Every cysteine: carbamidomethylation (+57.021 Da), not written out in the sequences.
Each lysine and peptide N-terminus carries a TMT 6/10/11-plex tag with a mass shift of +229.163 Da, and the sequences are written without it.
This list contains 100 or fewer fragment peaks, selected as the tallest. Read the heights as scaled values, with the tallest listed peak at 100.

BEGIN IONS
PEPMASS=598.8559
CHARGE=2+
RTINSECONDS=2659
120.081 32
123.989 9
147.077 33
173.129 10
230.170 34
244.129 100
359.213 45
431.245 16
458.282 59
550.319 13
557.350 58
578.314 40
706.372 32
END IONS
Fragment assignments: 147.077 is y1 +Q, 244.129 is y2 +P, 359.213 is b1 +E, 458.282 is b2 +V, 557.350 is b3 +V, 230.170 is intact tag
Suggested sequence: EVVPVSIPQ, very high, 99%
Mods: only the fixed ones | Calculated mass: 1195.7015 Da | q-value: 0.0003 | Species: Danio rerio | Measured neutral mass: 1195.697 Da | Termini: one end was not made by the enzyme | Residues whose order the peaks leave open: P4-I7

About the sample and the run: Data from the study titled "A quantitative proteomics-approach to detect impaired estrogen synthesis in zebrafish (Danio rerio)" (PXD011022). Source species: Danio rerio. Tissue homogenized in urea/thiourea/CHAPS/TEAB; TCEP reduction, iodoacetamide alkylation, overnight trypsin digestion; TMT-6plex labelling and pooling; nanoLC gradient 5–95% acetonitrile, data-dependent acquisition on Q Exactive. Experimental condition: material: liver; time: 21 days exposure. Enzyme used for proteolysis: trypsin. MS/MS acquired on Q Exactive.